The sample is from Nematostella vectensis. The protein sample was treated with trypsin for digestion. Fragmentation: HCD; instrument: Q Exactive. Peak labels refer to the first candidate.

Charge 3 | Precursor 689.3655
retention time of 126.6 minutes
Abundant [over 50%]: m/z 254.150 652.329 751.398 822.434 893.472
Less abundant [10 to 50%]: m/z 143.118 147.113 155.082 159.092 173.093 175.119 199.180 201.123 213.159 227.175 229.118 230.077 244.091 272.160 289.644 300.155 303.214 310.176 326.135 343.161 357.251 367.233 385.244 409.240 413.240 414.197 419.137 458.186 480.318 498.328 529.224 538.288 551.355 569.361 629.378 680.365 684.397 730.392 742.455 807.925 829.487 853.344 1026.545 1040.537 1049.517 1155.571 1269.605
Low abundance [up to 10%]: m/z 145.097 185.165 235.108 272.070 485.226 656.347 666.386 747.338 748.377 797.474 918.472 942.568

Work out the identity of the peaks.
147.113 y1 | 310.176 y2 | 409.240 y3 | 538.288 y4 | 652.329 y5 | 751.398 y6 | 822.434 y7 | 893.472 y8 | 1040.537 y9 | 1155.571 y10 | 1269.605 y11 | 173.093 b2 | 272.160 b3 | 385.244 b4 | 498.328 b5 | 569.361 b6 | 684.397 b7 | 797.474 b8 | 1026.545 b10 | 155.082 b2-H2O | 254.150 b3-H2O | 367.233 b4-H2O | 480.318 b5-H2O | 551.355 b6-H2O | 666.386 b7-H2O | 145.097 a2 | 357.251 a4 | 185.165 internal VL-CO | 199.180 internal LL-CO | 201.123 internal TV | 213.159 internal VL | 227.175 internal LL | 229.118 internal DI | 230.077 internal ND | 244.091 internal NE | 300.155 internal LAD | 343.161 internal DIN | 413.240 internal LLAD | 414.197 internal ADIN | 458.186 internal DIND

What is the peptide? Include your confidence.
ATVLLADINDFAAVNEVYK, almost certain

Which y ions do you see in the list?
y1, y2, y3, y4, y5, y6, y7, y8, y9, y10 and y11.

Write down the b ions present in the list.
b2, b3, b4, b5, b6, b7, b8 and b10.

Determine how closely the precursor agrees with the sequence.
The theoretical value, m/z 689.3650, yields a relative error of +0.7 ppm.

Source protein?
2-iminobutanoate/2-iminopropanoate deaminase (NEMVEDRAFT_v1g242360, A7S2C7), residues 79 to 97.